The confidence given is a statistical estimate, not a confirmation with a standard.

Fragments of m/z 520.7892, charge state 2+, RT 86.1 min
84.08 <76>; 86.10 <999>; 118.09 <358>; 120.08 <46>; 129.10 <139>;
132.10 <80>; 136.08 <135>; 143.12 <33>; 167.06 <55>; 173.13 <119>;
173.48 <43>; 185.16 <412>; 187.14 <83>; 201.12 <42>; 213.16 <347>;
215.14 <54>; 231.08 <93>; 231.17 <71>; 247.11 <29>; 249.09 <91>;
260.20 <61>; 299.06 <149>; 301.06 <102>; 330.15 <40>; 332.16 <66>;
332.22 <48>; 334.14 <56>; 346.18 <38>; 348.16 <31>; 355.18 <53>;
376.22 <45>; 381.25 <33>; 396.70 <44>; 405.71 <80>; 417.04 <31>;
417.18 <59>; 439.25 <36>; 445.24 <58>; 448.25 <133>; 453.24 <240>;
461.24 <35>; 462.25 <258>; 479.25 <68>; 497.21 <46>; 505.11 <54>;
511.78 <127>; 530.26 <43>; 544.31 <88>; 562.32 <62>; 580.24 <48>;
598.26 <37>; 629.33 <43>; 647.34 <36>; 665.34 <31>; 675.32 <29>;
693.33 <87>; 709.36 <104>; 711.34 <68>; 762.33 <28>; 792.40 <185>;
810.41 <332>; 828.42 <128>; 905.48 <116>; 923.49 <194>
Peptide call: VLYSVM(ox)TLV (prob. 99%)
Mods: oxidation on M6 | Monoisotopic mass: 1039.5624 Da | Precursor mass error: +1.4 ppm | Share of listed intensity explained: 64% | Bond coverage: 6 of 8 | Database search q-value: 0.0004 | From protein: Translocon-associated protein subunit gamma (SSR3, Q9UNL2) | Protein's organism: Homo sapiens | Measured neutral mass: 1039.564 Da
Peak labels: 86.10 Imm-L/I | 118.09 y1 | 136.08 Imm-Y | 185.16 a2 | 187.14 int. TL-28 | 213.16 b2 | 215.14 int. TL | 231.08 int. M(ox)T-18 | 231.17 y2 | 247.11 int. VM(ox) | 249.09 int. M(ox)T | 330.15 int. VM(ox)T-18 | 332.22 y3 | 334.14 int. SVM(ox) | 348.16 int. VM(ox)T | 376.22 b3 | 445.24 b4-18 | 461.24 y4-18 | 479.25 y4 | 497.21 int. YSVM(ox) | 511.78 precursor-18^2+ | 544.31 b5-18 | 562.32 b5 | 647.34 y6-18 | 709.36 b6 | 792.40 b7-18 | 810.41 b7 | 828.42 y7 | 905.48 b8-18 | 923.49 b8

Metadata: Sample source (organism): Homo sapiens. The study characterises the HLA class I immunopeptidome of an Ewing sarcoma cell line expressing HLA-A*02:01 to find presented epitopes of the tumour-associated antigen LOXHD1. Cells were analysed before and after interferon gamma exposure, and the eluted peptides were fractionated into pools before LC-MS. Sample conditions: run type: fraction series; strain: SK-N-MC expressing HLA-A*02:01; material: cells; health: Ewing sarcoma; treatment: interferon gamma; dose: 100 IU/mL; time: 24 h; extract: HLA class I peptides (bb7.2 immunoprecipitation); fraction: 7. A protease was not used on the sample before the peptides were measured. Instrument and fragmentation method: Orbitrap Fusion, HCD.